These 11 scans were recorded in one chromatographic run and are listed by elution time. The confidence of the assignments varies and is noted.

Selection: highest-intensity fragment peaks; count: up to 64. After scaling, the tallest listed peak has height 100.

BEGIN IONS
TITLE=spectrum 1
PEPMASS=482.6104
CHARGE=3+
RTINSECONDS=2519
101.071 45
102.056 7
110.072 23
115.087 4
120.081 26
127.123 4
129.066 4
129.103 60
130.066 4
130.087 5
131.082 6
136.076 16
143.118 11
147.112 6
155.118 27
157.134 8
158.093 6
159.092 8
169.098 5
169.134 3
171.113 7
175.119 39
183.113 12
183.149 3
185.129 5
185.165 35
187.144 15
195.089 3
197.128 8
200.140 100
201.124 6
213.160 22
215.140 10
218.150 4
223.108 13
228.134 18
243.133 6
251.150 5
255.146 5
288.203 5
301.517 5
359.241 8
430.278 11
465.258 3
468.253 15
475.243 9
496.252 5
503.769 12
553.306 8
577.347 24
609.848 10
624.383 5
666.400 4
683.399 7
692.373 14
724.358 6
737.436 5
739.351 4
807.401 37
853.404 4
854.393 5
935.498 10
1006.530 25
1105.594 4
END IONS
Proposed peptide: (cam)-AVLVAKDDFAAIR - 0.80
Fragment ions:
  175.119 y1
  288.203 y2
  359.241 y3
  430.278 y4
  577.347 y5
  692.373 y6
  807.401 y7
  935.498 y8
  468.253 y8++
  1006.530 y9
  503.769 y9++
  1105.594 y10
  553.306 y10++
  609.848 y11++
  129.066 b1
  228.134 b2
  158.093 y1-NH3
  101.071 a1
  200.140 a2
  143.118 int VA-CO
  157.134 int AI-CO
  171.113 int VA
  185.129 int AI
  185.165 int VL-CO
  213.160 int VL
  120.081 immonium F

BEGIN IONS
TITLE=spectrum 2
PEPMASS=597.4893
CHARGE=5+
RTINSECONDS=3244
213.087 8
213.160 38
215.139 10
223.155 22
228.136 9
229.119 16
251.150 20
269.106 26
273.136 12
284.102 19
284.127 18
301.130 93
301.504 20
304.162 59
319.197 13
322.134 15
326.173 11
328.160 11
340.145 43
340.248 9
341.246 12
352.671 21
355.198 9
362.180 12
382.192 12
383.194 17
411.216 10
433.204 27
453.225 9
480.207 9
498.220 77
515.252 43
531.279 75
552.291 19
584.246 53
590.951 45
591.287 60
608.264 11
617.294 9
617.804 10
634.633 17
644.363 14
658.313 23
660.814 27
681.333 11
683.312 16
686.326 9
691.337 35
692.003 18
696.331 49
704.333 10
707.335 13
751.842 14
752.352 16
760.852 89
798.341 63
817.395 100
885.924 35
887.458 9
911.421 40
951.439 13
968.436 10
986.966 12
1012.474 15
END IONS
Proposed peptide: YHPGEVDLVAMHLEASGFPIDRDEER at M+1 - 0.99
Monoisotopic mass: 2981.3978 Da
Fragment ions:
  304.162 y2
  433.204 y3
  704.333 y5
  352.671 y5++
  515.252 y8++
  617.294 y10++
  660.814 y11++
  696.331 y12++
  760.852 y13++
  817.395 y14++
  885.924 y15++
  590.951 y15+++
  951.439 y16++
  634.633 y16+++
  986.966 y17++
  658.313 y17+++
  691.337 y18+++
  301.130 b2
  584.246 b5
  683.312 b6
  798.341 b7
  911.421 b8
  686.326 y5-H2O
  1012.474 y8-NH3
  751.842 y13-H2O++
  273.136 a2
  213.160 int LV
  223.155 int HL-CO
  229.119 int EV
  251.150 int HL
  269.106 int MH
  326.173 int PID
  340.145 int AMH
  382.192 int MHL
  383.194 int PGEV
  453.225 int AMHL
  498.220 int PGEVD
  591.287 y15+++ M+1

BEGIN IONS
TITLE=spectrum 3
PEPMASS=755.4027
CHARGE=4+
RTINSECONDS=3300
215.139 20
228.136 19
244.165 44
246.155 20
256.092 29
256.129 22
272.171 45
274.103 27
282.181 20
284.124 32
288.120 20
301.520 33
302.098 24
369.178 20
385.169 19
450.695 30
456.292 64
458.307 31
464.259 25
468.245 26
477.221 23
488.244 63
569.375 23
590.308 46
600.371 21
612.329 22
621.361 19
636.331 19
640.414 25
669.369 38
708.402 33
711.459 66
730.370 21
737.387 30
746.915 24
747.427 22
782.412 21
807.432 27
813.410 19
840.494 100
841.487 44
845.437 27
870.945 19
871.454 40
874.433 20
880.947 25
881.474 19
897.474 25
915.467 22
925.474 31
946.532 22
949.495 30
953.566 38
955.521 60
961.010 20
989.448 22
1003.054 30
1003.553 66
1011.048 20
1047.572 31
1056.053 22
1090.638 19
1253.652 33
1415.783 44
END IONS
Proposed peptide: TPGEYASGHLPGAHNIPLDHLEAALPALR at M+1 - 0.85
Monoisotopic mass: 3016.5519 Da
Fragment ions:
  456.292 y4
  569.375 y5
  640.414 y6
  711.459 y7
  840.494 y8
  953.566 y9
  1090.638 y10
  1415.783 y13
  708.402 y13++
  1003.054 y19++
  256.129 b3
  385.169 b4
  450.695 b9++
  228.136 a3
  282.181 int ALP
  284.124 int PGE
  477.221 int PGAHN
  1003.553 y19++ M+1

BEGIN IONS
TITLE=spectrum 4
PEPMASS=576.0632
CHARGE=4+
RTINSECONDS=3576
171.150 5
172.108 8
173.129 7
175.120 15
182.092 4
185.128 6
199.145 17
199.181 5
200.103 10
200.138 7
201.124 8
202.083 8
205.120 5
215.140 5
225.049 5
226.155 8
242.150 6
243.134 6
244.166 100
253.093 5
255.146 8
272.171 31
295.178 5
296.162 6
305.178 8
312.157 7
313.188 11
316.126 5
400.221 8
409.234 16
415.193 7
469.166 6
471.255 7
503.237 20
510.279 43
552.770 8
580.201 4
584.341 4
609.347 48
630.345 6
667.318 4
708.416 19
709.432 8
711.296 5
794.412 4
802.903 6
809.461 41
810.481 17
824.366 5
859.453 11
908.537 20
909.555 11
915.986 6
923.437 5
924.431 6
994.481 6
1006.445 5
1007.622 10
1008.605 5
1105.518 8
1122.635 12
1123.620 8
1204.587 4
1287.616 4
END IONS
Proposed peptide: (cam)-TLQALLESEHDVVTVVTHPR - 0.55
Fragment ions:
  175.120 y1
  272.171 y2
  409.234 y3
  205.120 y3++
  510.279 y4
  609.347 y5
  305.178 y5++
  708.416 y6
  809.461 y7
  908.537 y8
  1122.635 y10
  630.345 y11++
  802.903 y14++
  859.453 y15++
  915.986 y16++
  400.221 b3
  471.255 b4
  584.341 b5
  255.146 y2-NH3
  244.166 a2
  171.150 int VV-CO
  172.108 int QA-CO
  173.129 int VT-CO
  185.128 int AL
  199.145 int VV
  200.103 int QA
  201.124 int VT
  215.140 int LE-CO
  242.150 int LQ
  243.134 int LE
  253.093 int HD
  313.188 int LQA
  469.166 int SEHD

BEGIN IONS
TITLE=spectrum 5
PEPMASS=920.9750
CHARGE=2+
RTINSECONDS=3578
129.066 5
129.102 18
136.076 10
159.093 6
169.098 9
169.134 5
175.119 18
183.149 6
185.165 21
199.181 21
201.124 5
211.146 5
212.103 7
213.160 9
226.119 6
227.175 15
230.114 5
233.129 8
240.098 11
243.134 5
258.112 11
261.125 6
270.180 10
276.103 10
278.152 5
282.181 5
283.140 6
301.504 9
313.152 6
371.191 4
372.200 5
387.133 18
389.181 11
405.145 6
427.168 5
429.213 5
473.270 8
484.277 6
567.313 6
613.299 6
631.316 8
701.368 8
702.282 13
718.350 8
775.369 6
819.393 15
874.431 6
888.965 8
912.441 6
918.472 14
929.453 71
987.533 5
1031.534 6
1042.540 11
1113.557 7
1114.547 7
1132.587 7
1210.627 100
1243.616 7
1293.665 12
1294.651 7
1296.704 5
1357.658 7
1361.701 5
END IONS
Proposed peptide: LLEQM(ox)PAIPLW(diox)YYR - 0.85
Monoisotopic mass: 1839.9229 Da
Fragment ions:
  175.119 y1
  929.453 y6
  1042.540 y7
  1210.627 y9
  1357.658 y10
  227.175 b2
  484.277 b4
  631.316 b5
  702.282 y4-NH3
  1293.665 y10-CH4SO
  567.313 b5-CH4SO
  613.299 b5-H2O
  199.181 a2
  888.965 prec-CH4SO++
  169.098 int PA
  183.149 int IP-CO
  211.146 int IP
  243.134 int LE
  276.103 int QM(ox)
  282.181 int PAI
  371.191 int LEQ
  387.133 int EQM(ox)-H2O
  405.145 int EQM(ox)
  429.213 int PLW(diox)
  136.076 immonium Y
  159.093 immonium W

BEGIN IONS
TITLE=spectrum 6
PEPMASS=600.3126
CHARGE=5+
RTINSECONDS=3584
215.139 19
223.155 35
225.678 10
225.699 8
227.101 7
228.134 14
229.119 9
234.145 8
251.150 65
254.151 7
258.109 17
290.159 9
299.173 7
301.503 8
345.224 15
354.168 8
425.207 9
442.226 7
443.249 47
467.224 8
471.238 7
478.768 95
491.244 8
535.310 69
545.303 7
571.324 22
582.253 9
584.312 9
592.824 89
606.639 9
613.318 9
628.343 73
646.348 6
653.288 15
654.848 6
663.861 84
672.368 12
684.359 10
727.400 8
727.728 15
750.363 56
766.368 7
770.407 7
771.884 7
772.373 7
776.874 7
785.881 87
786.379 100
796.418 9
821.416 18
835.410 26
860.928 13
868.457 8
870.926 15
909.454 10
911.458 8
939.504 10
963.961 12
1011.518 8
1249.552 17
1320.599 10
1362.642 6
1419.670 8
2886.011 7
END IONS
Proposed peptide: HLGYESEAVRIEDAVAADLAGRTPEAVR at M+2 - 0.99
Monoisotopic mass: 2994.5159 Da
Fragment ions:
  345.224 y3
  571.324 y5
  672.368 y6
  443.249 y8++
  478.768 y9++
  535.310 y10++
  592.824 y11++
  628.343 y12++
  663.861 y13++
  727.400 y21+++
  770.407 y22+++
  251.150 b2
  471.238 b4
  750.363 b13++
  785.881 b14++
  835.410 b15++
  870.926 b16++
  963.961 b18++
  868.457 y8-NH3
  939.504 y9-NH3
  584.312 y11-NH3++
  654.848 y13-H2O++
  290.159 b3-H2O
  776.874 b14-H2O++
  223.155 a2
  227.101 int PE
  229.119 int DL
  258.109 int AAD
  727.728 y21+++ M+1
  786.379 b14++ M+1

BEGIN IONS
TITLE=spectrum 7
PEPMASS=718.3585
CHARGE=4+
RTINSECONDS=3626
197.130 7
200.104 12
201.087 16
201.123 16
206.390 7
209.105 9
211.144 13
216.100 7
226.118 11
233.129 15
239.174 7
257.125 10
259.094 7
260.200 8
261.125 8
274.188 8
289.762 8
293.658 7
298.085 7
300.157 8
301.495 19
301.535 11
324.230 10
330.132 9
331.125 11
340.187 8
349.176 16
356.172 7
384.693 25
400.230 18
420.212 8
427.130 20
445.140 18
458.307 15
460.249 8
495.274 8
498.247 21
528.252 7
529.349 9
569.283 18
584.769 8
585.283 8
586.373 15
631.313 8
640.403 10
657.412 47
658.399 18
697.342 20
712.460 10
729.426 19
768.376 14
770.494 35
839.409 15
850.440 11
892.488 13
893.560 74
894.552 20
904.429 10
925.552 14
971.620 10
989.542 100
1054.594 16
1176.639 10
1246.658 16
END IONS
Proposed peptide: HAFAAAQAAEEAAAQGQAWPYAEAVLAR at M+1 - 0.98
Monoisotopic mass: 2868.3943 Da
Fragment ions:
  458.307 y4
  529.349 y5
  729.426 y7
  892.488 y8
  989.542 y9
  495.274 y9++
  1246.658 y11
  209.105 b2
  356.172 b3
  498.247 b5
  569.283 b6
  697.342 b7
  349.176 b7++
  768.376 b8
  384.693 b8++
  839.409 b9
  420.212 b9++
  584.769 b12++
  257.125 int AQG
  300.157 int EAV
  330.132 int AEE
  631.313 int PYAEAV

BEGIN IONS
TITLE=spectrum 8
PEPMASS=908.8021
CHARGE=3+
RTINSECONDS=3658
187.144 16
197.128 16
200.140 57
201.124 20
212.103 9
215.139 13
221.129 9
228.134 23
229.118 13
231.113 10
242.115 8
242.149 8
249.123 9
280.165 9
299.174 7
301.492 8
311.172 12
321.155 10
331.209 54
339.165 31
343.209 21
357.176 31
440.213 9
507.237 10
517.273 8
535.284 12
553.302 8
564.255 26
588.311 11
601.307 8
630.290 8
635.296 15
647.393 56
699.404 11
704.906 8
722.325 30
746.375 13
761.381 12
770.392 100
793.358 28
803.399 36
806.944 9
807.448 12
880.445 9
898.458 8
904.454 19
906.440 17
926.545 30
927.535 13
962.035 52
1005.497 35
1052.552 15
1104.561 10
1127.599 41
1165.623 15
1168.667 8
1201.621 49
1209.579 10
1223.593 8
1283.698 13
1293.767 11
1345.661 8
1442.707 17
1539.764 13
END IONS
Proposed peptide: DLAGTLQQALTAPPGSPVTTGSAAADGVR at M+2 - 0.90
Monoisotopic mass: 2721.3933 Da
Fragment ions:
  331.209 y3
  517.273 y5
  588.311 y6
  746.375 y8
  803.399 y9
  904.454 y10
  1005.497 y11
  1104.561 y12
  1201.621 y13
  601.307 y13++
  1345.661 y15
  1442.707 y16
  1539.764 y17
  770.392 y17++
  229.118 b2
  357.176 b4
  898.458 b9
  761.381 y17-H2O++
  339.165 b4-H2O
  440.213 b5-H2O
  553.302 b6-H2O
  880.445 b9-H2O
  1165.623 b12-H2O
  201.124 a2
  187.144 int TL-CO
  197.128 int PV
  215.139 int TL
  242.115 int PGS
  242.149 int LQ
  535.284 int PPGSPV

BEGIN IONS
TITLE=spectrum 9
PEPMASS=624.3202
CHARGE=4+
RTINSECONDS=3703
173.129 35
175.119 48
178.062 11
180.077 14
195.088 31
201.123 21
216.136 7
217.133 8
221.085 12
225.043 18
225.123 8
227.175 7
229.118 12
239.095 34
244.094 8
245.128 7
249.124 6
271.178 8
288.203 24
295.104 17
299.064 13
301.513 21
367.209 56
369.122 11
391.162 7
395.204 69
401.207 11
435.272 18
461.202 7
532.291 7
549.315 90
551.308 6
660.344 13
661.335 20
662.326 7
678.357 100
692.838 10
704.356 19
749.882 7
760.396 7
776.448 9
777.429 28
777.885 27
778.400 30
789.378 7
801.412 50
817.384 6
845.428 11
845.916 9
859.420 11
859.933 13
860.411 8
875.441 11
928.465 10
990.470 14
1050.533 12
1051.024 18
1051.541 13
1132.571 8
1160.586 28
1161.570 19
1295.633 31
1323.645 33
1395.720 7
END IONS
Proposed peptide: SIGHPFVYPRN(deam)DLGYVENFLR - 0.90
Monoisotopic mass: 2493.2441 Da
Organism: Streptomyces peucetius
Fragment ions:
  175.119 y1
  288.203 y2
  435.272 y3
  549.315 y4
  678.357 y5
  777.429 y6
  928.465 y15++
  1050.533 y17++
  201.123 b2
  395.204 b4
  692.838 b12++
  777.885 b14++
  859.420 b15++
  271.178 y2-NH3
  532.291 y4-NH3
  660.344 y5-H2O
  661.335 y5-NH3
  760.396 y6-NH3
  173.129 a2
  367.209 a4
  195.088 int GH
  217.133 int PF-CO
  229.118 int DL
  244.094 int EN
  245.128 int PF
  391.162 int ENF

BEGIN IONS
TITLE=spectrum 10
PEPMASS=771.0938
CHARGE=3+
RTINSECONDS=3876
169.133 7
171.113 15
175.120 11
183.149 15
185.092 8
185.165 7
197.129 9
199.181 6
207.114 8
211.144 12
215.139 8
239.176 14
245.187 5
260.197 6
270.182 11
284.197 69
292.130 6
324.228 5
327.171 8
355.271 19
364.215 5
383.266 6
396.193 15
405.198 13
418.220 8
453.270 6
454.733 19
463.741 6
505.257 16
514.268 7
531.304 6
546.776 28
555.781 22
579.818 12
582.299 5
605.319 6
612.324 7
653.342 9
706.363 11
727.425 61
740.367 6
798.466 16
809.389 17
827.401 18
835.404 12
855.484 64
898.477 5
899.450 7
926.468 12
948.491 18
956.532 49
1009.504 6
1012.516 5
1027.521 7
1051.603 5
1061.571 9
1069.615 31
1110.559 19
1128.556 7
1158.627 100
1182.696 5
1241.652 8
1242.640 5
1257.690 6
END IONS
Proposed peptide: RPDAAAASSVTTLLTGAPVLGWR at M+1 - 0.99
Monoisotopic mass: 2309.2492 Da
Fragment ions:
  175.120 y1
  418.220 y3
  531.304 y4
  727.425 y6
  364.215 y6++
  798.466 y7
  855.484 y8
  956.532 y9
  1069.615 y10
  1182.696 y11
  582.299 b6
  653.342 b7
  327.171 b7++
  740.367 b8
  827.401 b9
  926.468 b10
  463.741 b10++
  1027.521 b11
  514.268 b11++
  1128.556 b12
  1241.652 b13
  1051.603 y10-H2O
  809.389 b9-H2O
  405.198 b9-H2O++
  454.733 b10-H2O++
  1009.504 b11-H2O
  505.257 b11-H2O++
  1110.559 b12-H2O
  555.781 b12-H2O++
  612.324 b13-H2O++
  898.477 a10
  169.133 int PV-CO
  171.113 int LG
  197.129 int PV
  215.139 int TL
  270.182 int VLG

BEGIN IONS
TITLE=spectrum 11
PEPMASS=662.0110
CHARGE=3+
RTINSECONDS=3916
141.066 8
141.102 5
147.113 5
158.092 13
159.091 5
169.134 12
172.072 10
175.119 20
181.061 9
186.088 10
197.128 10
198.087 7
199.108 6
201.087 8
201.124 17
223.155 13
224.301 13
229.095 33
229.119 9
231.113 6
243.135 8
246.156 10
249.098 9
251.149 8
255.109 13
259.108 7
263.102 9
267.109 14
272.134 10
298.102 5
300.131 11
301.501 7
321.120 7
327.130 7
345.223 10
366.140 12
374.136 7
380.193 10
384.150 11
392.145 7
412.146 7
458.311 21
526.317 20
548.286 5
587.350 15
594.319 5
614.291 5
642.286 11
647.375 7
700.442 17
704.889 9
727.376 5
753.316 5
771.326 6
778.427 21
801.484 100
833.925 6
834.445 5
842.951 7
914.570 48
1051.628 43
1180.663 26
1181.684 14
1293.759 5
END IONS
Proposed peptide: unidentified

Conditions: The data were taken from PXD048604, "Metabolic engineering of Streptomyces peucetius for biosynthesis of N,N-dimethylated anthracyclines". Sample source (organism): Streptomyces peucetius subsp. caesius. Proteolytic enzyme: trypsin. Note that the data were acquired on Q Exactive HF with HCD fragmentation.